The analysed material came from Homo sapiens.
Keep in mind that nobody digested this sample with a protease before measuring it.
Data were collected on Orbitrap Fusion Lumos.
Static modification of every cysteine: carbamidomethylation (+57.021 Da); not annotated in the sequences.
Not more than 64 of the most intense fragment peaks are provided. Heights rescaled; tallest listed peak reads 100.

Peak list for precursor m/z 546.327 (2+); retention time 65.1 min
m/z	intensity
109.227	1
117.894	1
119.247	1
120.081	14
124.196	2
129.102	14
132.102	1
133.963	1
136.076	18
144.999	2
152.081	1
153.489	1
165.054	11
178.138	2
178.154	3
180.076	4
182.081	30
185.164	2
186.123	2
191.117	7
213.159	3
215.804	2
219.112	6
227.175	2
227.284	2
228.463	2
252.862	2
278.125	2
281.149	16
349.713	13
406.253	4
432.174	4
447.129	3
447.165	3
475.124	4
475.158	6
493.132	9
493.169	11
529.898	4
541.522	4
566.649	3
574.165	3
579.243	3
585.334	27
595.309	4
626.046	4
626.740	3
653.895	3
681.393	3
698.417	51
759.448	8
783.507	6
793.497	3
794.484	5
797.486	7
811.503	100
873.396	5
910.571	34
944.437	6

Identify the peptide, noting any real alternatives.
KQSQILLVY, 0.95

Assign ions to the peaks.
imm. Y at 136.076, y1+ at 182.081, internal LV-CO at 185.164, internal LV at 213.159, internal IL at 227.175, y2+ at 281.149, b6++ at 349.713, b7++ at 406.253, b5+ at 585.334, b6-NH3+ at 681.393, b6+ at 698.417, a7+ at 783.507, b7-H2O+ at 793.497, b7+ at 811.503, b8+ at 910.571

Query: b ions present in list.
b5, b6, b7 and b8.

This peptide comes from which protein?
Methionyl-tRNA formyltransferase, mitochondrial (MTFMT, Q96DP5), residues 315 to 323.

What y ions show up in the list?
y1 and y2.

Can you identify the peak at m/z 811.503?
The identity of the m/z 811.503 peak is b7+: the first 7 residues (KQSQILL), charge 1+.